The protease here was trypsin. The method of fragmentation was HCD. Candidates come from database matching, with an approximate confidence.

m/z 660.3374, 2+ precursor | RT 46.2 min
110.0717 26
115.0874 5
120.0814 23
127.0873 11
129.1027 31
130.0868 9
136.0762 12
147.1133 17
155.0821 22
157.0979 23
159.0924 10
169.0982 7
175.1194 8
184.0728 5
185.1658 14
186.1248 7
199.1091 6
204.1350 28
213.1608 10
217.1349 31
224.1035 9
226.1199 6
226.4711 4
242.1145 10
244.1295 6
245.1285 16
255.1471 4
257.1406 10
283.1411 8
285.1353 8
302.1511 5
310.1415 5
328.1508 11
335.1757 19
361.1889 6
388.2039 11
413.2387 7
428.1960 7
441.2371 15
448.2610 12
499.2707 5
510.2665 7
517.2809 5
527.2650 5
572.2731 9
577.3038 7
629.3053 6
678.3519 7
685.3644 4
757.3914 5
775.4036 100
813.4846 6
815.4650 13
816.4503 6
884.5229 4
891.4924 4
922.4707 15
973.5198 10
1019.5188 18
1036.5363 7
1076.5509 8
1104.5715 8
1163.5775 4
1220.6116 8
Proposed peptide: VGSGPFPTEIMGK
Posterior probability: 70%
Other possibilities: VGSGPFPTELMGK - 30%
The I/L forms fit the peaks equally well.
Precursor neutral mass: 1318.660 Da
Assignments (top candidate):
147.1133 → y1
204.1350 → y2
335.1757 → y3
448.2610 → y4
577.3038 → y5
678.3519 → y6
775.4036 → y7
388.2039 → y7++
922.4707 → y8
1019.5188 → y9
510.2665 → y9++
1076.5509 → y10
1163.5775 → y11
1220.6116 → y12
157.0979 → b2
244.1295 → b3
130.0868 → y1-NH3
186.1248 → y2-H2O
757.3914 → y7-H2O
226.1199 → b3-H2O
283.1411 → b4-H2O
527.2650 → b6-H2O
129.1027 → a2
127.0873 → int GP-CO
155.0821 → int GP
199.1091 → int PT
217.1349 → int PF-CO
224.1035 → int SGP-H2O
242.1145 → int SGP
245.1285 → int PF
302.1511 → int GPF
310.1415 → int PTE-H2O
328.1508 → int PTE
441.2371 → int PTEI
572.2731 → int PFPTE
120.0814 → Imm-F